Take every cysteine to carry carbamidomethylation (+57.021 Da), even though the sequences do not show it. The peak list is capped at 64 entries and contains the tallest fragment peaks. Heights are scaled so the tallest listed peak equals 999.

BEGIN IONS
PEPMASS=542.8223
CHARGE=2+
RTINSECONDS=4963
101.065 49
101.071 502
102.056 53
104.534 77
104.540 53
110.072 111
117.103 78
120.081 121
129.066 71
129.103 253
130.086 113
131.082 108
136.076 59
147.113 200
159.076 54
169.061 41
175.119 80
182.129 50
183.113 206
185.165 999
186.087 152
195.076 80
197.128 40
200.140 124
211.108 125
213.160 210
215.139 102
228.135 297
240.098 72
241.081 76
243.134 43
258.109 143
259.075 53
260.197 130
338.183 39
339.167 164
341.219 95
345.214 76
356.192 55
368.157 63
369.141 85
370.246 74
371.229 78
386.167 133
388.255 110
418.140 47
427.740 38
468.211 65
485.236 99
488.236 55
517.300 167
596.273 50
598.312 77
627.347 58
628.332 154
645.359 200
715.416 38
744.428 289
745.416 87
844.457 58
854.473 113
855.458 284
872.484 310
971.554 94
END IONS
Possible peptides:
1. IVQVQEQLK, probability 99%
Molecular formula: C48H85N13O15 | Precursor error: +1.1 ppm | Explained intensity: 67% | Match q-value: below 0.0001 | Species: Bordetella bronchiseptica | Measured neutral mass: 1083.630 Da | Residues whose order the peaks leave open: none
Annotated peaks: 185.165 [a2], 101.071 [immonium Q], 872.484 [y7], 228.135 [int VQ], 744.428 [y6], 855.458 [y7-NH3], 129.103 [y1-H2O], 213.160 [b2], 147.113 [y1], 645.359 [y5], 517.300 [y4], 628.332 [y5-NH3], 258.109 [int QE], 386.167 [int QEQ], 260.197 [y2], 200.140 [int VQ-CO], 854.473 [y7-H2O], 130.086 [y1-NH3], 388.255 [y3], 485.236 [int QVQE], 341.219 [b3], 971.554 [y8], 371.229 [y3-NH3], 370.246 [y3-H2O], 240.098 [int QE-H2O], 368.157 [int QEQ-H2O], 627.347 [y5-H2O], 356.192 [int QVQ], 102.056 [immonium E], 427.740 [y7-H2O²⁺]

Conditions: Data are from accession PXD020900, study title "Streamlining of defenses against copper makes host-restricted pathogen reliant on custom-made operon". The sample material stems from Bordetella bronchiseptica. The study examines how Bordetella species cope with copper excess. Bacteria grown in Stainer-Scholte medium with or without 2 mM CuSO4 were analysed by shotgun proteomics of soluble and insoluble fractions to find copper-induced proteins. enzyme=trypsin. Instrument used: Q Exactive.